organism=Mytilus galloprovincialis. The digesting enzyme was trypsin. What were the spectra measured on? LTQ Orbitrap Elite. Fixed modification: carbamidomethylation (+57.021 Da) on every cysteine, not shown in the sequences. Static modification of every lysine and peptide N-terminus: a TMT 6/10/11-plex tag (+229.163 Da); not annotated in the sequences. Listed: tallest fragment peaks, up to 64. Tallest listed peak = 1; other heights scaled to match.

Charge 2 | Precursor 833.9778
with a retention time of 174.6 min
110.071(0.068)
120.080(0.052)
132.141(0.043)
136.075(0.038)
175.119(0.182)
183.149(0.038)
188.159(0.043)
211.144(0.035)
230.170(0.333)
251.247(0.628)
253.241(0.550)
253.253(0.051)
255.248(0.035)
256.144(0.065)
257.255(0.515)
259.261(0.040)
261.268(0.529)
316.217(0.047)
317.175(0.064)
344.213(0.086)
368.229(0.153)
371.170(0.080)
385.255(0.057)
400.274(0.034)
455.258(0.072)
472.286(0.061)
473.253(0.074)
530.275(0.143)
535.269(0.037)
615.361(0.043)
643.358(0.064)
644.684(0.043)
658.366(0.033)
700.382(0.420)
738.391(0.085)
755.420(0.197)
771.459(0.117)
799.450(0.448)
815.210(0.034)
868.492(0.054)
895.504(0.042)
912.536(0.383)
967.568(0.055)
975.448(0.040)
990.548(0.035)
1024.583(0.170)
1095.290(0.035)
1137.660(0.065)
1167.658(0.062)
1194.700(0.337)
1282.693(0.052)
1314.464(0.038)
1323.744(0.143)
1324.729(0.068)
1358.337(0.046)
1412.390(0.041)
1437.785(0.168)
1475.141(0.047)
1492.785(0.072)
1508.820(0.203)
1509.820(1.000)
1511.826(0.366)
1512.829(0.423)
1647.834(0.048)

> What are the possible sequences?
NEGLGVLPWSPLR
Chance of being right: 99%

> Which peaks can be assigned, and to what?
799.450 = b6, 700.382 = b5, 912.536 = b7, 1194.700 = y11, 230.170 = intact tag, 755.420 = y6, 175.119 = y1, 1024.583 = y9, 368.229 = y3-NH3, 1323.744 = y12, 530.275 = b3, 771.459 = a6, 344.213 = b1, 738.391 = y6-NH3, 371.170 = internal PWS, 473.253 = b2, 455.258 = y4-NH3, 1137.660 = y10, 643.358 = b4, 472.286 = y4, 385.255 = y3, 967.568 = y8, 868.492 = y7, 1282.693 = b10, 316.217 = a1, 615.361 = a4, 895.504 = b7-NH3, 658.366 = y5

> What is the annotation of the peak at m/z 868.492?
m/z 868.492 represents y7, namely the last 7 residues (LPWSPLR), charge 1+.